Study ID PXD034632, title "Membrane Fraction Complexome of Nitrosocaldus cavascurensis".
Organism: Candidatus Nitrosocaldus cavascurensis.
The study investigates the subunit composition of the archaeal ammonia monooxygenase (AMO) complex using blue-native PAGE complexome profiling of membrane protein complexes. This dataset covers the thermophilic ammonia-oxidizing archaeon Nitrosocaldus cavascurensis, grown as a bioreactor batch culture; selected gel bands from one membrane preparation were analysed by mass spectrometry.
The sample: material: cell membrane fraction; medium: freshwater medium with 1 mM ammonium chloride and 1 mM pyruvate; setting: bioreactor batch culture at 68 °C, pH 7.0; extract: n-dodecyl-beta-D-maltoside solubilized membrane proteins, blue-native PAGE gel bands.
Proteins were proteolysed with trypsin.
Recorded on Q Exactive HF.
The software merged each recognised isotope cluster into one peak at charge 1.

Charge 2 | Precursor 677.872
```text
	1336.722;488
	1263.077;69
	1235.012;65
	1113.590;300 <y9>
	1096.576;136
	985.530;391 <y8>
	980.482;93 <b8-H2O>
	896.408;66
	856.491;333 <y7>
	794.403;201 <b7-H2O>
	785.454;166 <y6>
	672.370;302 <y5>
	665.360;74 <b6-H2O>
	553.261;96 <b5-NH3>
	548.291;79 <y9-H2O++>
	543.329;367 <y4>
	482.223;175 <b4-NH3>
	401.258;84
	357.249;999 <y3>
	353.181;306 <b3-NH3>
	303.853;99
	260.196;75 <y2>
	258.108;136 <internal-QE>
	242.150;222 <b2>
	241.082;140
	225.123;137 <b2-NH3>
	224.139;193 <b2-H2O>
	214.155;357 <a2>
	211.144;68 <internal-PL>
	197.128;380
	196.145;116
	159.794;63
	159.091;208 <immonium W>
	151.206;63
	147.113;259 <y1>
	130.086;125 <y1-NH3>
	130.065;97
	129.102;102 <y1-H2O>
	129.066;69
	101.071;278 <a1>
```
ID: QLQEAIEWPLK (confidence 99%)
Monoisotopic mass: 1353.7293 Da | Backbone bonds with an ion: 9 of 10 | Precursor neutral mass: 1353.729 Da